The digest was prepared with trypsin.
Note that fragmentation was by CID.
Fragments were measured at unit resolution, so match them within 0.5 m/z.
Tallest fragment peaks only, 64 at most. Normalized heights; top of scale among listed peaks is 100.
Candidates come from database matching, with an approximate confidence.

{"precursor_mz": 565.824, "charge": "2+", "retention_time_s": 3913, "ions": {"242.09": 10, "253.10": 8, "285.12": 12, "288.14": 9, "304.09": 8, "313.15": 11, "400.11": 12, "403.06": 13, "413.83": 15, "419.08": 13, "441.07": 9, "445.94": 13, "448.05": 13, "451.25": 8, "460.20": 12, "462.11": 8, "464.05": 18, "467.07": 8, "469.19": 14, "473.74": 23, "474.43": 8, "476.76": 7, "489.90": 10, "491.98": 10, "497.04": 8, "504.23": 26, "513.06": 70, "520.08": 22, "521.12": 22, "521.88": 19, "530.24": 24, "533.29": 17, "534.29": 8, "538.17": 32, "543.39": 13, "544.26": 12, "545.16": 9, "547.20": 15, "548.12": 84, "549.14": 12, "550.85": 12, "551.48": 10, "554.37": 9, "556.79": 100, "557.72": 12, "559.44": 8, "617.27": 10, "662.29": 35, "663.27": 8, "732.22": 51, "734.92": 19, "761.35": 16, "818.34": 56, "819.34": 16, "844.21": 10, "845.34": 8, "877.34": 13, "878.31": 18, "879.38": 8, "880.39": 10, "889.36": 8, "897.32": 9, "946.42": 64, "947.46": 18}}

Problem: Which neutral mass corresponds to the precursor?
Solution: From (m/z − 1.00728) × 2 we get 1129.633 Da.

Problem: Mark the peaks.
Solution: y4 (460.20), y5 (547.20), y6 (662.29), y7 (761.35), y8 (818.34), y9 (889.36), y10 (946.42), y10^2+ (473.74), b3 (242.09), b4 (313.15), b6 (469.19), b10 (897.32), b6-18 (451.25), a4 (285.12), y5-17 or y11^2+ (530.24), precursor-18^2+ (556.79), y6 iso1 (663.27), y8 iso1 (819.34), y10 iso1 (947.46)

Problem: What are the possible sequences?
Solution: ALGAGVDSILSK (99%)

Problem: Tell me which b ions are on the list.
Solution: b3, b4, b6 and b10.

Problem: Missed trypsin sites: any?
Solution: Count: 0.

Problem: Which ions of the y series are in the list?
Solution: y4, y5, y6, y7, y8, y9 and y10.

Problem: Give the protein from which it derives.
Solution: Glyoxylate/hydroxypyruvate reductase A (ghrA, Q8X9K1), residues 62 to 73.